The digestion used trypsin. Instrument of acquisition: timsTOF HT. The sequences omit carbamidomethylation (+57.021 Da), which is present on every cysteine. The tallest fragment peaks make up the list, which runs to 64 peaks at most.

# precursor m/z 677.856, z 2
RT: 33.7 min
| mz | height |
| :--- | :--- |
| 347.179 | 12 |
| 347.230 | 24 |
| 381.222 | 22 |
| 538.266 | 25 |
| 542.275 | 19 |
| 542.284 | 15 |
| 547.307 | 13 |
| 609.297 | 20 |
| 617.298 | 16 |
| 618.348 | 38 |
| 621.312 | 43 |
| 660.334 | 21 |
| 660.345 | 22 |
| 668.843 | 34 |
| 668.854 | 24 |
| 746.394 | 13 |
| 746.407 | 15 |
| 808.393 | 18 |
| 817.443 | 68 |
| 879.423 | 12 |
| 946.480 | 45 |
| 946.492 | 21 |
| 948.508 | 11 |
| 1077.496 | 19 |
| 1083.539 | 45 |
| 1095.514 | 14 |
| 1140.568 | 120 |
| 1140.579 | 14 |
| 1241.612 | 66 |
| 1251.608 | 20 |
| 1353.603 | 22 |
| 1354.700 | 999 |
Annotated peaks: 347.230 (y3), 547.307 (y5), 618.348 (y6), 746.407 (y7), 817.443 (y8), 946.480 (y9), 1083.539 (y10), 542.275 (y10++), 1140.568 (y11), 1241.612 (y12), 621.312 (y12++), 538.266 (b5), 609.297 (b6), 808.393 (b8), 879.423 (b9), 1095.514 (b11), 1077.496 (b11-H2O), 668.843 (p-H2O++), 1354.700 (p)
Likeliest peptide: LTGHEAQAAESLK
Confidence: 0.99
Mods: none
Calculated mass: 1353.6888 Da
Explained intensity: 88%
Backbone bonds with an ion: 11 of 12
Observed mass: 1353.697 Da
Peptide ends: one end was not made by the enzyme
Stretches of unproven order: L12-K13